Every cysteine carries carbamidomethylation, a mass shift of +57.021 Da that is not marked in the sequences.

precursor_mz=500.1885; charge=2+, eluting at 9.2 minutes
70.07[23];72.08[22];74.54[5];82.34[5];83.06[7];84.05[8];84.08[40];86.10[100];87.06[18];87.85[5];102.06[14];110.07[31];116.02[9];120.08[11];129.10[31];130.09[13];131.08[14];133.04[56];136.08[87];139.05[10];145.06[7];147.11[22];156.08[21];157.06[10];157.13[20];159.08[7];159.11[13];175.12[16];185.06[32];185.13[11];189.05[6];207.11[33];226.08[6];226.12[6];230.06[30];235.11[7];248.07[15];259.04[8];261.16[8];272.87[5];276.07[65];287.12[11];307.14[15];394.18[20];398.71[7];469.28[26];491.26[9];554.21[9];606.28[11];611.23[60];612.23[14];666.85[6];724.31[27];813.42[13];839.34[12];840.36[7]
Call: CDIGCSCK
Assignment confidence: secure
Other contenders: none
Modifications: only the fixed ones
Molecular formula: C36H62N12O15S3
Theoretical neutral mass: 998.3620 Da
Precursor error: +0.5 ppm
Explained intensity: 44%
Bond coverage: 7 of 7
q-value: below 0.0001
Observed mass: 998.362 Da
Peaks accounted for: 84.08 K-NH3 immonium | 86.10 L/I immonium | 129.10 y1-H2O | 130.09 y1-NH3 | 133.04 a1 | 147.11 y1 | 248.07 a2 | 276.07 b2 | 307.14 y2 | 394.18 y3 | 554.21 y4 | 611.23 y5 | 724.31 y6 | 839.34 y7

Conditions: For digestion, trypsin was used. Ions fragmented via HCD.